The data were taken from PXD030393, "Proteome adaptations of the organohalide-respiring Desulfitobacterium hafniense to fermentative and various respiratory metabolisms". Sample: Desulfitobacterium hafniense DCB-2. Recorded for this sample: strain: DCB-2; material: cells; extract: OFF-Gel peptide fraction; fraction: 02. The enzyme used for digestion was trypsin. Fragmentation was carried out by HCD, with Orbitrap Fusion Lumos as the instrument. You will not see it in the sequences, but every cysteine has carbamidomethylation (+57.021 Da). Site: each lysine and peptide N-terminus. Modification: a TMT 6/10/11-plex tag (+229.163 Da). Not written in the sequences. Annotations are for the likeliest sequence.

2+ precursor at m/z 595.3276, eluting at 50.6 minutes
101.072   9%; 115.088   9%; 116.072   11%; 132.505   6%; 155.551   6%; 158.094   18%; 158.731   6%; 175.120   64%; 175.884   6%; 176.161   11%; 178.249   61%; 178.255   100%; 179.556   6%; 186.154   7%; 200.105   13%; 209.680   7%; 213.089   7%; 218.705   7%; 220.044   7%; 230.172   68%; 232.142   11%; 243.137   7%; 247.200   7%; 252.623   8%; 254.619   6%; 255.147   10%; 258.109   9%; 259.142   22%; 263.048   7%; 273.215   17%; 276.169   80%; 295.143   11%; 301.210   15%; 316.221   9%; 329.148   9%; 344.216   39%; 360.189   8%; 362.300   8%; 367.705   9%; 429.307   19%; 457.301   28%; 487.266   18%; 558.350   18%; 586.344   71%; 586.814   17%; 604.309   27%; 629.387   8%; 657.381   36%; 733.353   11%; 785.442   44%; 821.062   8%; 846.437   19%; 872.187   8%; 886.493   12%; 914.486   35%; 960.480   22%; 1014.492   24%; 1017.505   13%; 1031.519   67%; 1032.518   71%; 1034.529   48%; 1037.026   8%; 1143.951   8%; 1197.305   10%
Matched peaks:
- 101.072: imm Q
- 158.094: y1-NH3
- 175.120: y1
- 200.105: internal AQ
- 230.172: intact tag
- 243.137: internal LQ[Deamidated]
- 258.109: internal QE
- 259.142: y2-NH3
- 276.169: y2
- 316.221: a1
- 329.148: internal Q[Deamidated]AQ
- 344.216: b1
- 429.307: a2
- 457.301: b2
- 558.350: a3
- 586.344: b3
- 586.814: parent-NH3++
- 604.309: y5
- 629.387: a4
- 657.381: b4
- 733.353: y6
- 785.442: b5
- 846.437: y7
- 886.493: a6
- 914.486: b6
Top candidate: NLQ[Deamidated]AQETR
Estimated confidence: 99%
Could also be: none
Modified residues: deamidation on Q3 | Formula: C46[13C]4H85N14[15N]O18 | Mass error: +8.8 ppm | Matched intensity: 50% | Cleavages seen: 7 of 7 | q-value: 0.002 | From protein: DUF4349 domain-containing protein (Dhaf_2837, B8FXE2) | Protein positions: 307-314 | Measured neutral mass: 1188.641 Da